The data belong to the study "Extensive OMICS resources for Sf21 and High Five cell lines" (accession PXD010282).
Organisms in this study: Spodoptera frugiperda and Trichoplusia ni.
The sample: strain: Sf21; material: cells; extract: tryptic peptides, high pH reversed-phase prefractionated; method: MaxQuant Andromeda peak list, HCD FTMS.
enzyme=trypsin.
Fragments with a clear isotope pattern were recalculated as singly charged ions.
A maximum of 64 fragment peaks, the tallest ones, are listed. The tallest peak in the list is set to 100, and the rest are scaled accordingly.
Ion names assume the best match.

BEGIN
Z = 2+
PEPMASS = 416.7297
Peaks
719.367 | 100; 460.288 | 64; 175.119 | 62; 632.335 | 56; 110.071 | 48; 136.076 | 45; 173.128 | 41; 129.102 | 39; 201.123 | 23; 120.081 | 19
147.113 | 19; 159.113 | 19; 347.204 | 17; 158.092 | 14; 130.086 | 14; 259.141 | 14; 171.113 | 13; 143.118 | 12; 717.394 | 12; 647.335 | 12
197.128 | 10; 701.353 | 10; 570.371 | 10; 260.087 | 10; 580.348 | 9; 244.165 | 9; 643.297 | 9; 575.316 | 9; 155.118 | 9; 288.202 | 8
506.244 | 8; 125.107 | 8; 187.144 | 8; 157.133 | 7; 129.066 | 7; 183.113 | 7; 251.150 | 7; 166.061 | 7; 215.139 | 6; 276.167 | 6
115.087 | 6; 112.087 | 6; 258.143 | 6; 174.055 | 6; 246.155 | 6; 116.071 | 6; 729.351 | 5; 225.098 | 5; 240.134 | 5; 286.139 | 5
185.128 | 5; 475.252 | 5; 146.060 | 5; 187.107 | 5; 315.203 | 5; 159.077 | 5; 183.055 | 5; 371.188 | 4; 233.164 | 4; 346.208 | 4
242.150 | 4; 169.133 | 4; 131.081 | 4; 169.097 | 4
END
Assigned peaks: 175.119 -> y1 +R, 276.167 -> y2 +T, 347.204 -> y3 +A, 460.288 -> y4 +L, 575.316 -> y5 +D, 632.335 -> y6 +G, 719.367 -> y7 +S, 201.123 -> b2 +LS, 258.143 -> b3 +G, 158.092 -> y1-NH3, 259.141 -> y2-NH3, 701.353 -> y7-H2O, 183.113 -> b2-H2O, 240.134 -> b3-H2O, 173.128 -> a2, 157.133 -> int. LA-CO, 185.128 -> int. LA, 260.087 -> int. SGD, 286.139 -> int. GDL, 112.087 -> imm. R-NH3
Putative peptide: LSGDLATR [0.99]
Molecular formula: C34H61N11O13
Precursor mass error: -0.2 ppm
Share of listed intensity explained: 50%
Cleavages seen: 7 of 7
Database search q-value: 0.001